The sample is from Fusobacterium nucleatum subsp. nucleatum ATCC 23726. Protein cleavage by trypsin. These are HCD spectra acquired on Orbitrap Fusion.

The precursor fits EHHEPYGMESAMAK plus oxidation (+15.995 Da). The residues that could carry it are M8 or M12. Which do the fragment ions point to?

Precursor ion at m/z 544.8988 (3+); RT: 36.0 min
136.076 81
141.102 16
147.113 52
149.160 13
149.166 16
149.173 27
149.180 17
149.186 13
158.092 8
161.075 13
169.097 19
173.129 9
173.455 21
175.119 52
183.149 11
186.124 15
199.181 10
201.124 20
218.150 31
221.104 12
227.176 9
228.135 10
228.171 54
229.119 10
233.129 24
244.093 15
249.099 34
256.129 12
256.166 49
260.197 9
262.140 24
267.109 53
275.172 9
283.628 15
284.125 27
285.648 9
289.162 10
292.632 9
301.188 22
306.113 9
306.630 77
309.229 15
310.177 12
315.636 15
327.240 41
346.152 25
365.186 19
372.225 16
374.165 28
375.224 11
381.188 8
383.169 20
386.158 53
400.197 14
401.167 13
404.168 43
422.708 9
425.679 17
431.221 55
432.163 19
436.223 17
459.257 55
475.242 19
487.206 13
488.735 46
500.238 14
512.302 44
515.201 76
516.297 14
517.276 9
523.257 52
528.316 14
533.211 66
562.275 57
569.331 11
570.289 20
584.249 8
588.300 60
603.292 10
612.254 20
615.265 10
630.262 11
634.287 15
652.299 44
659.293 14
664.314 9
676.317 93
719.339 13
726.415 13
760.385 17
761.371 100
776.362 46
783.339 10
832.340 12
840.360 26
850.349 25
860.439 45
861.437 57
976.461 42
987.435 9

EHHEPYGMESAM[Oxidation]AK, with M12 as the site. Take y3 at 365.186, y5 at 523.257 and y6 at 652.299: this evidence fits M12 and not M8.

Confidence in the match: 99%
Assigned peaks: 136.076 is immonium Y, 306.630 is b5-H2O++, 515.201 is b4-H2O, 533.211 is b4, 588.300 is y6-CH4SO, 459.257 is y5-CH4SO, 267.109 is b2, 386.158 is b3-H2O, 147.113 is y1, 523.257 is y5, 776.362 is y8-CH4SO, 652.299 is y6, 404.168 is b3, 249.099 is b2-H2O, 218.150 is y2, 840.360 is y8, 850.349 is b7, 301.188 is y3-CH4SO, 383.169 is y7-H2O++, 612.254 is b5-H2O, 201.124 is y2-NH3, 365.186 is y3, 425.679 is b7++, 436.223 is y4, 372.225 is y4-CH4SO, 634.287 is y6-H2O, 315.636 is b5++, 719.339 is y7-CH4SO, 832.340 is b7-H2O, 630.262 is b5, 783.339 is y7, 615.265 is y11++, 306.113 is int SAM[Oxidation]